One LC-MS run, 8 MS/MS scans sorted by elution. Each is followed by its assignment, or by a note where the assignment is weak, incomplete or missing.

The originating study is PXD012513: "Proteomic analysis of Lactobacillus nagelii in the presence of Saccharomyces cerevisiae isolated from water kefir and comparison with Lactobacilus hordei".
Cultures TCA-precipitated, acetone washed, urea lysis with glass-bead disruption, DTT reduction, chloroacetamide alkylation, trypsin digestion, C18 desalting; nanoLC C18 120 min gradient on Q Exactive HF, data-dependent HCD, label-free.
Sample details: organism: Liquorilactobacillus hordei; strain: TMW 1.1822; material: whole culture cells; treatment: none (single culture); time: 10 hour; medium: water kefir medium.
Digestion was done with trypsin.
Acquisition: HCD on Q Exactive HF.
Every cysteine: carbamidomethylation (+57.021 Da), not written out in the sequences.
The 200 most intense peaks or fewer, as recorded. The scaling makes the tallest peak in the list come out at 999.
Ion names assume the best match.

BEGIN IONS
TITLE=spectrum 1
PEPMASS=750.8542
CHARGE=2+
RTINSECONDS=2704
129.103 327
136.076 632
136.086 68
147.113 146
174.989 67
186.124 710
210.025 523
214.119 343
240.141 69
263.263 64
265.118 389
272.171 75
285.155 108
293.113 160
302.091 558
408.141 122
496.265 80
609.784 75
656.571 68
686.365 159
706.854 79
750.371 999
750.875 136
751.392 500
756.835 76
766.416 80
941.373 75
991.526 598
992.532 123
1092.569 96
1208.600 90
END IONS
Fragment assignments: y1-H2O (129.103), Imm-Y (136.076), y1 (147.113), a2 (265.118), b2 (293.113), b3 (408.141), y9^2 (496.265), y7 (766.416), y9 (991.526), y9+i (992.532), y10 (1092.569)
Sequence: YEDTPQNGSVYVK selected as M+1 90%

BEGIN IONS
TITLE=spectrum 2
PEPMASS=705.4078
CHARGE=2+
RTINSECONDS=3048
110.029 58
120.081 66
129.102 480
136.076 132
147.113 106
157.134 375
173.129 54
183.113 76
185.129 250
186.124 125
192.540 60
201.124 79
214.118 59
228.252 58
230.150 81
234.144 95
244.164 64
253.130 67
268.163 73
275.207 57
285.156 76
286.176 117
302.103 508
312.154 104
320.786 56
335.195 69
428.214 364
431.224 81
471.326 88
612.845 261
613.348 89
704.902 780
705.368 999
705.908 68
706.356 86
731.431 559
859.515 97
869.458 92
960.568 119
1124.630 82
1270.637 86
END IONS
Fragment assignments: y1-H2O (129.102), Imm-Y (136.076), y1 (147.113), a2 (157.134), LS-CO internal (173.129), LS-H2O internal (183.113), b2 (185.129), LS internal (201.124), TK internal (230.150), y2 (234.144), b3-H2O (268.163), b3 (286.176), y3 (335.195), y11^2 (612.845), y11^2+i (613.348), precursor^2 (704.902), y7 (731.431), y9 (960.568)
Sequence: AITYTKPLSVTSK selected as M+1 99%

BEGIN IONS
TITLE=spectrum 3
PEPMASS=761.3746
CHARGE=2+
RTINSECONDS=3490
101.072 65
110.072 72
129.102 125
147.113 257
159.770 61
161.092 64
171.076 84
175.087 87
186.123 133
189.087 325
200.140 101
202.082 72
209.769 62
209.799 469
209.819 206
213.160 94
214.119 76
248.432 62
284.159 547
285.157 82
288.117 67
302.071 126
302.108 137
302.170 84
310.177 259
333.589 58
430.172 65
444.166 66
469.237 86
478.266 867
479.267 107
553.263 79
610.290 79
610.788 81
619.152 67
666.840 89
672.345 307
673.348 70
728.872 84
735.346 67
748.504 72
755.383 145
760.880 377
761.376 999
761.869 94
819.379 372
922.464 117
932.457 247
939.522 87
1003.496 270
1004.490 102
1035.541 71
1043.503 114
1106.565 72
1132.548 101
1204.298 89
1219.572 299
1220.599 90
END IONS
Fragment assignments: Imm-H (110.072), y1-H2O (129.102), y1 (147.113), a2 (161.092), b2-H2O (171.076), b2 (189.087), b3-H2O (284.159), SEA internal (288.117), b3 (302.170), y2 (310.177), y4 (478.266), y4+i (479.267), y11^2 (610.290), y11^2+i (610.788), y12^2 (666.840), y6 (672.345), y6+i (673.348), precursor-CH4SO^2 (728.872), y7-CH4SO (755.383), y7 (819.379), y8 (932.457), y9 (1003.496), y10 (1132.548), y11 (1219.572)
Sequence: STLSEAIM[Oxidation]GHPAYK selected as M+1 99%

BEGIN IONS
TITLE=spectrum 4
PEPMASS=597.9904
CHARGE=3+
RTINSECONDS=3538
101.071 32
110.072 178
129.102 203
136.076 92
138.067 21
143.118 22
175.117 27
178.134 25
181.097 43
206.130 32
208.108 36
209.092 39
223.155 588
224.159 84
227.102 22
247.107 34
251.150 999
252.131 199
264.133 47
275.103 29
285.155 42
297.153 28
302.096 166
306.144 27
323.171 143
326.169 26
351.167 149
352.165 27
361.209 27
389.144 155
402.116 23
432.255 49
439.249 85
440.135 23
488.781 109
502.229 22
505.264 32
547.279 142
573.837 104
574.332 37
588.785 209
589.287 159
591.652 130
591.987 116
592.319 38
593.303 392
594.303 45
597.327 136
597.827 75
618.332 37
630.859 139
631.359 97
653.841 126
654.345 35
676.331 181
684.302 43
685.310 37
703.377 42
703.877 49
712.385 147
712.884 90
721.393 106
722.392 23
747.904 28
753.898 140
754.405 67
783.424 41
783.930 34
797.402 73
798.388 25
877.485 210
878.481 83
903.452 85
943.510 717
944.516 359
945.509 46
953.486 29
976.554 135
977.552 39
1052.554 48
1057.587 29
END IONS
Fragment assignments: a1 (101.071), Imm-Y (136.076), y1 (175.117), b2-H2O (208.108), b2-NH3 (209.092), NGI internal (285.155), b3 (297.153), AAY internal (306.144), b4-NH3 (351.167), y6^2 (361.209), y8^2 (439.249), y9^2 (488.781), y11^2 (573.837), precursor-H2O^3 (591.652), precursor-H2O^3+i (591.987), precursor-H2O^3+2i (592.319), y5 (593.303), y5+i (594.303), y12^2 (630.859), y12^2+i (631.359), b7-H2O (684.302), b7-H2O+i (685.310), y6-H2O (703.377), y13-NH3^2 (703.877), y13^2 (712.385), y13^2+i (712.884), y6 (721.393), y6+i (722.392), y14^2 (747.904), y15^2 (783.424), y15^2+i (783.930), b8-H2O (797.402), b8-NH3 (798.388), y8 (877.485), y8+i (878.481), b10-H2O (953.486), y9 (976.554), y9+i (977.552), b11-H2O (1052.554)
Sequence: QPAAYNGIVGVKPTYGR selected as M+1 99%

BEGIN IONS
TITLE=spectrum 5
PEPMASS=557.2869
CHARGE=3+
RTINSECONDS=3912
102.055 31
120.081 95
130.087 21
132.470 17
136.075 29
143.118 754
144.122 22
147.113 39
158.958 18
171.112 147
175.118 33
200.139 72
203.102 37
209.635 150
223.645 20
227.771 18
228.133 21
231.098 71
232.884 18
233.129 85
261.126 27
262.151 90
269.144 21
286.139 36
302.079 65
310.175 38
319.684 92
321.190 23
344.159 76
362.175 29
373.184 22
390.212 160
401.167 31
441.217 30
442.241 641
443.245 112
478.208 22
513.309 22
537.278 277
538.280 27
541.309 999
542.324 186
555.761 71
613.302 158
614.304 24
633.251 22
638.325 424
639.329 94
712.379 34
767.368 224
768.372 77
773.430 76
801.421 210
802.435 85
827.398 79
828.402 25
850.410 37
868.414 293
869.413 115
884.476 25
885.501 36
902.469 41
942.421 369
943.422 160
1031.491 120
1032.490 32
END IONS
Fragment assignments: Imm-E (102.055), Imm-F (120.081), Imm-Y (136.075), LG-CO internal (143.118), LG-CO internal+i (144.122), LG internal (171.112), y1 (175.118), TE-CO internal (203.102), TE internal (231.098), PY-CO internal (233.129), PY internal (261.126), y2 (262.151), y4^2 (269.144), LGD internal (286.139), b6^2 (319.684), y3-NH3 (373.184), y3 (390.212), b4 (442.241), b4+i (443.245), y4 (537.278), y4+i (538.280), b5 (541.309), y5 (638.325), y5+i (639.329), y6 (767.368), y6+i (768.372), a7 (773.430), b7 (801.421), y7-H2O (850.410), y7 (868.414), y7+i (869.413), b8 (902.469)
Sequence: RLGDVPYTETFQSR selected as M+1 99%

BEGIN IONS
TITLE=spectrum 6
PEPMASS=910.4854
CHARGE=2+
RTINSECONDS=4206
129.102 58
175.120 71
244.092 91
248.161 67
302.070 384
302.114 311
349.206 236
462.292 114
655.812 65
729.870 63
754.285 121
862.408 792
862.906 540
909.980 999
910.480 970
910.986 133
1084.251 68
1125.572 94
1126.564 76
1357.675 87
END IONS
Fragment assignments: y1-H2O (129.102), b2 (244.092), y2 (248.161), y3 (349.206), y4 (462.292), precursor^2 (909.980), precursor^2+i (910.480), precursor^2+2i (910.986), b11 (1357.675)
Sequence: NELQPYRDELVITTK selected as M+1 90%

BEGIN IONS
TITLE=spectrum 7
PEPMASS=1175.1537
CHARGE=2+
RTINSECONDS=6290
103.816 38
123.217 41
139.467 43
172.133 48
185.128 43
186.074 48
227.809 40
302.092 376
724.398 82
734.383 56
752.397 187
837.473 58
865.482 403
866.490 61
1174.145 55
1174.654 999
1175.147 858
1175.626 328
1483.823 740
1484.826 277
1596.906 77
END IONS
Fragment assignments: b2 (185.128), a7 (724.398), b7-H2O (734.383), b7 (752.397), b8 (865.482), b8+i (866.490), precursor^2 (1174.654), precursor^2+i (1175.147), y14 (1483.823), y14+i (1484.826), y15 (1596.906)
Sequence: ALISETHLPVVETFQGAGIIPR selected as M+1 60%

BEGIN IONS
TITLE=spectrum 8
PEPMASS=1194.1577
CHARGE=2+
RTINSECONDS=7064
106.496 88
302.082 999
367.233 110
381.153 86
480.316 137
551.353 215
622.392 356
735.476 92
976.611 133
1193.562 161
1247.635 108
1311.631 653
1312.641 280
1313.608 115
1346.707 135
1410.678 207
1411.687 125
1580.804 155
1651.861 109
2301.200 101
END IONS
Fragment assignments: PLGV internal (367.233), PLGVL internal (480.316), PLGVLA internal (551.353), b7 (622.392), b8 (735.476), b11 (976.611), y12 (1311.631), y12+i (1312.641), y13 (1410.678), y13+i (1411.687), y15 (1580.804), y16 (1651.861)
Sequence: IAAPLGVLAGIVPTTNPTSTAM[Oxidation]FK selected as M+1 60%